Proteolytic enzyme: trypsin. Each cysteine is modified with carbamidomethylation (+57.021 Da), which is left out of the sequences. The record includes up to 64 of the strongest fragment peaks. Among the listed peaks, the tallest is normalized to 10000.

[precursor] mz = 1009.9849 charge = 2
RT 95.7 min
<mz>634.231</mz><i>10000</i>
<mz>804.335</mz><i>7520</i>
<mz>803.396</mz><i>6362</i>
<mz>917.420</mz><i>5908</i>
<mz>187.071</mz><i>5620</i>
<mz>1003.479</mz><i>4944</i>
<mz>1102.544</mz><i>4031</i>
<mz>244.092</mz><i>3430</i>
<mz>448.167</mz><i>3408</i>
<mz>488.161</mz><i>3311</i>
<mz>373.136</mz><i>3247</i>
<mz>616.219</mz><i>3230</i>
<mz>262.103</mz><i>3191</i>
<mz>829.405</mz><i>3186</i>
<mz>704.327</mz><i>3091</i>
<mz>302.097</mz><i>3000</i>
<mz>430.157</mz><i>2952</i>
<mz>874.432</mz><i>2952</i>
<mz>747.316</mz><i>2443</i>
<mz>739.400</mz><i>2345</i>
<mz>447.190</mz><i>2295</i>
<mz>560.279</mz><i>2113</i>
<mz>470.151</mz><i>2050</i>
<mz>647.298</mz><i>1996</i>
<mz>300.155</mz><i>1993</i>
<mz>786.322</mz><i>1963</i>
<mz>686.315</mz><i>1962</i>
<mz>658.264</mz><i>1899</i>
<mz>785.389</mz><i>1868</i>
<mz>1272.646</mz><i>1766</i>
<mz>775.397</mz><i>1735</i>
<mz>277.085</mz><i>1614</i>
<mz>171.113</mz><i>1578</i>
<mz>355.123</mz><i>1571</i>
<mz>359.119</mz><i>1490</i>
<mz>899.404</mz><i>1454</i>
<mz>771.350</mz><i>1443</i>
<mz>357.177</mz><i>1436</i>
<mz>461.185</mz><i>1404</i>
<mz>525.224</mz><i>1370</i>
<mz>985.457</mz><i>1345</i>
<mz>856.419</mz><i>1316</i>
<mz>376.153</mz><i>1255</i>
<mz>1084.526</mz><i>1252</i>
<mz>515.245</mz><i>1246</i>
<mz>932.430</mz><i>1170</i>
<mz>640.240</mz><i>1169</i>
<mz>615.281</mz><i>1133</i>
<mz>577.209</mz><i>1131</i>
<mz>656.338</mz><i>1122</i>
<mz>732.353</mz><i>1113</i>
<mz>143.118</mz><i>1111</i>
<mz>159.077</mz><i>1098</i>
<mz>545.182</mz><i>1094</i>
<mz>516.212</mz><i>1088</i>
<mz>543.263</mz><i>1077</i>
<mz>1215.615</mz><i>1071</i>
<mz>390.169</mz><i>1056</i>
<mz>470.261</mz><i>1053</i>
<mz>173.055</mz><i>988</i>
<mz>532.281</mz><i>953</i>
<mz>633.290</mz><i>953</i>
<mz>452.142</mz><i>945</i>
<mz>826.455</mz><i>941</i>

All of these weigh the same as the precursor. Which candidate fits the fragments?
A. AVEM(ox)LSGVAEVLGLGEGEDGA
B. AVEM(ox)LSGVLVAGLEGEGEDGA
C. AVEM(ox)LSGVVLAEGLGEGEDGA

It's A: AVEM(ox)LSGVAEVLGLGEGEDGA.

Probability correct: 0.99
Marked peaks: a2 (143.118), int. GE-CO (159.077), b2 (171.113), int. DG (173.055), int. GE (187.071), y3-H2O (244.092), y3 (262.103), int. EM(ox) (277.085), b3 (300.155), int. GED (302.097), int. GVAE (357.177), int. GEDG (359.119), y4-H2O (373.136), int. VEM(ox) (376.153), int. EM(ox)L (390.169), y5-H2O (430.157), b4 (447.190), y5 (448.167), a5 (532.281), b5 (560.279), y6 (577.209), y7-H2O (616.219), y7 (634.231), b7-H2O (686.315), b7 (704.327), b8-CH4SO (739.400), y8 (747.316), a8 (775.397), b8-H2O (785.389), y9-H2O (786.322), b8 (803.396), y9 (804.335), b9-H2O (856.419), b9 (874.432), y10-H2O (899.404), y10 (917.420), b10-H2O (985.457), b10 (1003.479), b11-H2O (1084.526), b11 (1102.544), b13 (1272.646)